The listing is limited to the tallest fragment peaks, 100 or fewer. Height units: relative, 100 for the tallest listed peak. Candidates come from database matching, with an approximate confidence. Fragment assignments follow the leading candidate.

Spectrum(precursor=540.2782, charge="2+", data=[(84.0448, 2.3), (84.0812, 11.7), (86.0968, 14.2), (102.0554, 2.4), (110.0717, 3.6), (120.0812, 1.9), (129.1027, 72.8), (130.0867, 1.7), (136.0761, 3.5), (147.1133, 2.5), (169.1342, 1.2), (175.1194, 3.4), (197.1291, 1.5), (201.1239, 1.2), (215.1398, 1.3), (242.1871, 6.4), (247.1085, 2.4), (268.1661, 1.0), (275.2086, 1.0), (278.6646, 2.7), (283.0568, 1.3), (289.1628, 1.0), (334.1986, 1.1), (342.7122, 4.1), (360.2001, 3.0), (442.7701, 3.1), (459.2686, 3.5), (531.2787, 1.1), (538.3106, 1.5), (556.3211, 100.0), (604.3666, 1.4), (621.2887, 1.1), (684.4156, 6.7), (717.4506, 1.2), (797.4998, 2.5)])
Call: no confident match
Observed mass: 1078.542 Da

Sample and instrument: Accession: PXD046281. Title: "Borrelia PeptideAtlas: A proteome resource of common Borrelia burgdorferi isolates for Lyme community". Sample origin: Borreliella burgdorferi. Experimental condition: run type: fraction series; strain: B31-5A4; extract: total proteome, high pH reversed-phase fractionation; fraction: fraction 4.